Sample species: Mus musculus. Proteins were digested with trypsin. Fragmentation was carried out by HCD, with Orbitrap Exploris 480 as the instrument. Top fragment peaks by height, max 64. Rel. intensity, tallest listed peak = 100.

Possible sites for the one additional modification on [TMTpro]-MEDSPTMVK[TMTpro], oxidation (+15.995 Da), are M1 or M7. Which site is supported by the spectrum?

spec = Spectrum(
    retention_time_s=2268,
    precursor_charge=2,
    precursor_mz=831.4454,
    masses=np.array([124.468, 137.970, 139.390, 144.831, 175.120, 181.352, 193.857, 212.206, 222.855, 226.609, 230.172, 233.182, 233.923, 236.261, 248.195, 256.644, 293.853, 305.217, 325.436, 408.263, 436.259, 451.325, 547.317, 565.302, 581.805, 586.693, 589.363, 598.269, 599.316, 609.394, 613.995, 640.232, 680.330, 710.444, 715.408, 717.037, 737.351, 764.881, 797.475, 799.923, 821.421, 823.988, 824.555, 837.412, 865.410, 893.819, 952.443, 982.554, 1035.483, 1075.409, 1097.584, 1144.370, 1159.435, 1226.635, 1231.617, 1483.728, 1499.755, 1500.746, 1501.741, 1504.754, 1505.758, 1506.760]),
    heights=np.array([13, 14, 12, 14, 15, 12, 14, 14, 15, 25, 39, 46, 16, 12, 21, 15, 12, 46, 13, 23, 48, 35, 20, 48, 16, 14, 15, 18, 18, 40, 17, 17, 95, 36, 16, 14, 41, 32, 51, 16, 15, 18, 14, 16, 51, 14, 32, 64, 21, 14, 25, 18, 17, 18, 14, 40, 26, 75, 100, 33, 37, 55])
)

b(2) at 565.302, b(3) at 680.330 and y(6) at 982.554: consistent with M7, not with M1. It sits on M7: [TMTpro]-MEDSPTM[Oxidation]VK[TMTpro].

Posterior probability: 95%
Interpreted peaks: [(305.217, "cleaved tag"), (408.263, "a(1)"), (436.259, "b(1)"), (451.325, "y(1)"), (565.302, "b(2)"), (680.330, "b(3)"), (982.554, "y(6)"), (1097.584, "y(7)"), (1226.635, "y(8)")]